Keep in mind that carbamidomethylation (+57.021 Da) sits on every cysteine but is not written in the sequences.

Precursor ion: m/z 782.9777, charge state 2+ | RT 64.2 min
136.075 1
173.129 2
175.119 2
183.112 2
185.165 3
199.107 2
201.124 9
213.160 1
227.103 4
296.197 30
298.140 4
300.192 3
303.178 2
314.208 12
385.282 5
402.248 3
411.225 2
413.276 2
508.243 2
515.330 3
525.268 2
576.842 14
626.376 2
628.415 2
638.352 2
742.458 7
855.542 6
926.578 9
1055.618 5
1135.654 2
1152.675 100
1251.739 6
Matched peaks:
y10: 1152.675
b3-18: 296.197
y10(2+): 576.842
b3: 314.208
y8: 926.578
b2: 201.124
y6: 742.458
y11: 1251.739
y7: 855.542
y9: 1055.618
a4: 385.282
int PEA: 298.140
int PE: 227.103
y3: 402.248
y4: 515.330
int IV-28: 185.165
int SIV: 300.192
y11(2+): 626.376
y5: 628.415
y10-17: 1135.654
int PEALNI: 638.352
b4: 413.276
a2: 173.129
b2-18: 183.112
int PEALN: 525.268
int PEAL: 411.225
y2: 303.178
int PE-28: 199.107
y1: 175.119
int IV: 213.160
Potential peptides:
* ISIVPEALNILVQR, 99%
PTMs: none
Theoretical neutral mass: 1563.9348 Da
Precursor error: +3.8 ppm
Intensity explained: 99%
Cleavages seen: 12 of 13
From protein: Lipid kinase, YegS/Rv2252/BmrU family (ANACAC_03444, B0MIJ0)
Residues: 296-309
Residues whose order the peaks leave open: I1-S2

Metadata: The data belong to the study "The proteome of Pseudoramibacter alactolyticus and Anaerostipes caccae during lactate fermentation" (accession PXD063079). Organisms in this study: Anaerostipes caccae and Pseudoramibacter alactolyticus. The sample: material: cells; time: mid-exponential phase. Proteins were subjected to digestion with trypsin. Instrument = Q Exactive; fragmentation = HCD.